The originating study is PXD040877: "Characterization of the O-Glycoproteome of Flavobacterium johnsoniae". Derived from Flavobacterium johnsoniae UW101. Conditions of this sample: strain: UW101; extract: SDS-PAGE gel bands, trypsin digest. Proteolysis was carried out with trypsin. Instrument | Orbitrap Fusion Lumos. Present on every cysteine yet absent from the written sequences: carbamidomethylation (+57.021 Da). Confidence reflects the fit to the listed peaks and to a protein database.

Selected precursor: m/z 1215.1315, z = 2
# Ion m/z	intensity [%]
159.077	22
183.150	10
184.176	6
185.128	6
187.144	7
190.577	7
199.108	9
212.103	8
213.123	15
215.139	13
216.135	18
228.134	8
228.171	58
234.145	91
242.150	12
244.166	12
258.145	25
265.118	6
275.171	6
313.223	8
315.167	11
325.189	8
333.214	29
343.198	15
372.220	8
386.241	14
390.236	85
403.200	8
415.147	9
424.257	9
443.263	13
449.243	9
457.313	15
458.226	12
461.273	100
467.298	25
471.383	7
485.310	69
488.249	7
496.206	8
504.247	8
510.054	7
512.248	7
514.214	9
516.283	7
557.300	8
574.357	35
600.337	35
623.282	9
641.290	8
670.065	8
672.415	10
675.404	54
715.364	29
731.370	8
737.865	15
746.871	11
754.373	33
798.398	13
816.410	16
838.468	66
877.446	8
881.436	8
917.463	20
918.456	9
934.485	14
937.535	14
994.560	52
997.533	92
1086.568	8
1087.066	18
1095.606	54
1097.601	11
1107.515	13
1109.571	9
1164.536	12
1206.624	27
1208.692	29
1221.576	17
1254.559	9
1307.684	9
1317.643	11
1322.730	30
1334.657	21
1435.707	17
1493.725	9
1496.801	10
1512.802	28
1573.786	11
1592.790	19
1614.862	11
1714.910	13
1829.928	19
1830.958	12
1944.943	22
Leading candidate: SAVKVDDTTW(kyn)NLTGVYTIAGVSK (probable, 90%)
PTMs: oxidation to kynurenine on W10
Formula: C107H173N27O37
Theoretical neutral mass: 2428.2486 Da
Cleavages seen: 20 of 22
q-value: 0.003
Organism: Flavobacterium johnsoniae
Order taken from the database: S1-A2, S22-K23
Peak identities: 461.27 -> y5 | 234.15 -> y2 | 390.24 -> y4 | 485.31 -> b5 | 838.47 -> y8 | 228.17 -> VK internal | 675.40 -> y7 | 1095.61 -> y11 | 994.56 -> y10 | 574.36 -> y6 | 600.34 -> b6 | 1322.73 -> y13 | 333.21 -> y3 | 1208.69 -> y12 | 715.36 -> b7 | 1512.80 -> y14 | 1206.62 -> parent-NH3++ | 258.15 -> b3 | 467.30 -> b5-H2O | 1944.94 -> y18 | 159.08 -> b2 | 1334.66 -> b12 | 917.46 -> b9 | 1829.93 -> y17 | 216.14 -> y2-H2O | 1087.07 -> y20++ M+1 | 1435.71 -> b13 | 1221.58 -> b11 | 816.41 -> b8 | 343.20 -> KVD internal | 737.87 -> b14-H2O++ | 457.31 -> a5 | 386.24 -> b4 | 937.54 -> y9 | 215.14 -> LT internal | 1714.91 -> y16 | 798.40 -> b8-H2O | 443.26 -> y5-H2O | 242.15 -> IAG internal | 458.23 -> KVDD internal | 1573.79 -> b15-H2O | 315.17 -> AGVS internal | 1317.64 -> b12-NH3 | 746.87 -> b14++ | 449.24 -> YTIA internal | 372.22 -> y4-H2O | 228.13 -> NL internal | 1086.57 -> y20++ | 187.14 -> LT-CO internal | 265.12 -> YT internal | 185.13 -> IA internal